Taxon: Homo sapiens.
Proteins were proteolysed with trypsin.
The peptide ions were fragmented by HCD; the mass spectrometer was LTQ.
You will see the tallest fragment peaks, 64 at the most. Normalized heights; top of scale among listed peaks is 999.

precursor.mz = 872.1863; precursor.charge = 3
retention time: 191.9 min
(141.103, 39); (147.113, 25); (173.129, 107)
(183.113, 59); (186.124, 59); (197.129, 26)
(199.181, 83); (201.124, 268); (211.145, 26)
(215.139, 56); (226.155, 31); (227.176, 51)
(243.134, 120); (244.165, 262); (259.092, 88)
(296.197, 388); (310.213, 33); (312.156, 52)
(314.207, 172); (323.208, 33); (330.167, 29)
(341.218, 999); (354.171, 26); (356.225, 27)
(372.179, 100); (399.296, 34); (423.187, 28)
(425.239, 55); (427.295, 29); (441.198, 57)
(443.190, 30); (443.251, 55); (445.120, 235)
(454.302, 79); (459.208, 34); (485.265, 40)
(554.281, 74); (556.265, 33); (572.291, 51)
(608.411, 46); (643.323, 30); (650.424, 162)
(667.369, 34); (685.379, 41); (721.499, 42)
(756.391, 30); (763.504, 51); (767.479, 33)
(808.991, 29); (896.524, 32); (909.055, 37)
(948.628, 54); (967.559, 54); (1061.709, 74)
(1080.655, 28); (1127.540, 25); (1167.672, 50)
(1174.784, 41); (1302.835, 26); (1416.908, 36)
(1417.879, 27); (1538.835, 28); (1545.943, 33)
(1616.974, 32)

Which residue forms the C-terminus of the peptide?
K = lysine.

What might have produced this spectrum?
* LSLLEELSLAENQLLK[+57.0215]LPVLPPK (fairly high)

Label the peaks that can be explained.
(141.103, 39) none; (147.113, 25) y1; (173.129, 107) a2
(183.113, 59) b2-H2O; (186.124, 59) none; (197.129, 26) int PV
(199.181, 83) int LL-CO; (201.124, 268) b2; (211.145, 26) int LP
(215.139, 56) int LE-CO; (226.155, 31) y2-H2O; (227.176, 51) int LL
(243.134, 120) int LE; (244.165, 262) y2; (259.092, 88) int EE
(296.197, 388) b3-H2O; (310.213, 33) int LPV; (312.156, 52) int ELS-H2O
(314.207, 172) b3; (323.208, 33) y3-H2O; (330.167, 29) int ELS
(341.218, 999) y3; (354.171, 26) none; (356.225, 27) none
(372.179, 100) int LEE; (399.296, 34) a4; (423.187, 28) none
(425.239, 55) none; (427.295, 29) b4; (441.198, 57) none
(443.190, 30) int AENQ; (443.251, 55) int SLLE; (445.120, 235) none
(454.302, 79) y4; (459.208, 34) int EELS; (485.265, 40) none
(554.281, 74) none; (556.265, 33) none; (572.291, 51) none
(608.411, 46) none; (643.323, 30) none; (650.424, 162) y6
(667.369, 34) b6-H2O; (685.379, 41) b6; (721.499, 42) none
(756.391, 30) none; (763.504, 51) y7; (767.479, 33) none
(808.991, 29) y14++; (896.524, 32) none; (909.055, 37) y16++
(948.628, 54) y8; (967.559, 54) none; (1061.709, 74) y9
(1080.655, 28) none; (1127.540, 25) none; (1167.672, 50) none
(1174.784, 41) y10; (1302.835, 26) y11; (1416.908, 36) y12
(1417.879, 27) none; (1538.835, 28) none; (1545.943, 33) y13
(1616.974, 32) y14